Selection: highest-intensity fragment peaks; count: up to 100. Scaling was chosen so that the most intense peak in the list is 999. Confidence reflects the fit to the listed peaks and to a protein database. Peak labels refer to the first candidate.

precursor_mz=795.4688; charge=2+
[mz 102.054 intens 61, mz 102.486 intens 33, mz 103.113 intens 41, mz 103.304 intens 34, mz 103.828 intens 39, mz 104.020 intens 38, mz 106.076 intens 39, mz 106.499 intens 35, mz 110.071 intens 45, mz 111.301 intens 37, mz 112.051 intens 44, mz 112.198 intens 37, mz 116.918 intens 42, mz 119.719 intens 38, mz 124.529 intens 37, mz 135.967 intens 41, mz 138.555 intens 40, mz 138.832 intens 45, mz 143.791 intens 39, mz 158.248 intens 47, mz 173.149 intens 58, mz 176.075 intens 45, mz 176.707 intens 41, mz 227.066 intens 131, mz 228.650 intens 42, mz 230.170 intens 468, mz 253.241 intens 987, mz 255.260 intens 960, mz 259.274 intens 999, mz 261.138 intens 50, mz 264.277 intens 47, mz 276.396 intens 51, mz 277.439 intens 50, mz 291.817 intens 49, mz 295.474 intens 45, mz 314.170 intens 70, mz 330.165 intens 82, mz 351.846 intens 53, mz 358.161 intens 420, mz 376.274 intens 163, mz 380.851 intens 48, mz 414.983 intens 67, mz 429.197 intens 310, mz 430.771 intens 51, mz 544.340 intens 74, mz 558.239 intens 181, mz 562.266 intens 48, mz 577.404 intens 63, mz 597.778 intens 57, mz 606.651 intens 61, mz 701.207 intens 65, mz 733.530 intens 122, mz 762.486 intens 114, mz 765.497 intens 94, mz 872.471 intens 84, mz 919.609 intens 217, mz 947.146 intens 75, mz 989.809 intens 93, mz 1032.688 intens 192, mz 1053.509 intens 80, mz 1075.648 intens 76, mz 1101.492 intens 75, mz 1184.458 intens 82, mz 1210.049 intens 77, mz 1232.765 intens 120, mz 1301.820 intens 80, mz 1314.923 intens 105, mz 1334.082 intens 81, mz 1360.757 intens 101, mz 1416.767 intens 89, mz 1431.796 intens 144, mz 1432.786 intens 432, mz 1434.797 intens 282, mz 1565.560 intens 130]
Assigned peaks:
376.274,y1 +K(tmt)
733.530,y2 +K(tmt)
919.609,y3 +W
1032.688,y4 +L
1232.765,y6 +AE
358.161,b3 +(ac)-SDL
429.197,b4 +A
558.239,b5 +E
227.066,b2-H2O
102.054,a1
330.165,a3
314.170,internal-LAE
230.170,whole tag
ID: (ac)-SDLAELWK(tmt)K(tmt)
Match confidence: very high
Mods: acetylation on the N-terminus, a TMT 6/10/11-plex tag on K8 and a TMT 6/10/11-plex tag on K9
Elemental formula: C68[13C]8H122N14[15N]2O20
Intensity explained: 26%
Bond coverage: 6 of 8

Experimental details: The material is from Mytilus galloprovincialis. Experimental condition: run type: fraction series; material: gills; mixed conditions: control, solvent control (acetone) and TDCPP 10 µg/L at 7 and 28 days; extract: high pH reversed-phase peptide fraction; fraction: fraction 5. Digestion of the proteins employed trypsin. Instrument for these spectra: LTQ Orbitrap Elite.